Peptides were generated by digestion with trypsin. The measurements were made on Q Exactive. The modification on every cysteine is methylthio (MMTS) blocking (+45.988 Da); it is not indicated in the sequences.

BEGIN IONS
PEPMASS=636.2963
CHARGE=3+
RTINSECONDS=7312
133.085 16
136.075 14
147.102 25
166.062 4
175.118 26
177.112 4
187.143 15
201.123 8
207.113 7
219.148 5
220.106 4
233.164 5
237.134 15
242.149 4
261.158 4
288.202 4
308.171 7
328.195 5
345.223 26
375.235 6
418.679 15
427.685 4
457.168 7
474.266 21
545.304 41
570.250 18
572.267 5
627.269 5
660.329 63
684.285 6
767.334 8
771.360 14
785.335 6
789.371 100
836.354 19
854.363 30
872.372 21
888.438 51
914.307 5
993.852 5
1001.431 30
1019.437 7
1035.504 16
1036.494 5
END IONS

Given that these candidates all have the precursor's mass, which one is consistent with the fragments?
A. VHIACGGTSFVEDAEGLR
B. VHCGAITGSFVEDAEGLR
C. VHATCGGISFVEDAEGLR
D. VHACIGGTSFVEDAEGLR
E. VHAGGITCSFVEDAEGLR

VHACIGGTSFVEDAEGLR, labeled D.

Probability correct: 0.99
Annotated peaks: 789.371 -> y7; 660.329 -> y6; 888.438 -> y8; 545.304 -> y5; 854.363 -> b9-H2O; 1001.431 -> b10-H2O; 175.118 -> y1; 345.223 -> y3; 474.266 -> y4; 872.372 -> b9; 570.250 -> b5; 1035.504 -> y9; 237.134 -> b2; 771.360 -> y7-H2O; 767.334 -> b8-H2O; 308.171 -> b3; 1019.437 -> b10; 457.168 -> b4; 785.335 -> b8; 684.285 -> b7; 627.269 -> b6; 328.195 -> y3-NH3; 427.685 -> b9-H2O 2+; 288.202 -> y2